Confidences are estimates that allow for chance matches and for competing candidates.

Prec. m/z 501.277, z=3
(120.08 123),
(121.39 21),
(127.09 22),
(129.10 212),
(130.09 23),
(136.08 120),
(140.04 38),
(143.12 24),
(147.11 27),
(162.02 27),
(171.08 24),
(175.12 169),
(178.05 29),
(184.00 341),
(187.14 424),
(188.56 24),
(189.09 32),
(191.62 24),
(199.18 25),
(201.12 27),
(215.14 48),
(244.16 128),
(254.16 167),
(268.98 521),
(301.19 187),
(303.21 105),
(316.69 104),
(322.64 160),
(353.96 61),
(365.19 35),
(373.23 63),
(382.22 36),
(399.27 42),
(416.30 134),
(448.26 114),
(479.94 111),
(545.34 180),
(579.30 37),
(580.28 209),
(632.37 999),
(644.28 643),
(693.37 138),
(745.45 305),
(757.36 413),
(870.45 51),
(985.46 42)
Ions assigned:
175.12	y1
303.21	y2
416.30	y3
545.34	y4
632.37	y5
316.69	y5++
745.45	y6
373.23	y6++
254.16	b2
382.22	b3
644.28	b5
322.64	b5++
757.36	b6
870.45	b7
399.27	y3-NH3
365.19	b3-NH3
580.28	b5-CH4SO
693.37	b6-CH4SO
479.94	p-CH4SO+++
201.12	internal IS
Proposed peptides: {"RPQM(ox)DLISELKR": "firm"}
Elemental formula: C63H112N20O20S
Calculated mass: 1500.8082 Da
Intensity explained: 60%
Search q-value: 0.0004
Source protein: Formin-like protein 1 (FMNL1, O95466)
Observed mass: 1500.809 Da

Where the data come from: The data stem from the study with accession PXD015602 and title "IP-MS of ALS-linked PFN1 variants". The material is from Homo sapiens. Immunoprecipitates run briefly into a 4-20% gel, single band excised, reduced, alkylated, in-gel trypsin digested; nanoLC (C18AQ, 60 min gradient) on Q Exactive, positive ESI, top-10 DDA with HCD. The sample was digested using trypsin. For these measurements the instrument was Q Exactive and fragmentation was done by HCD.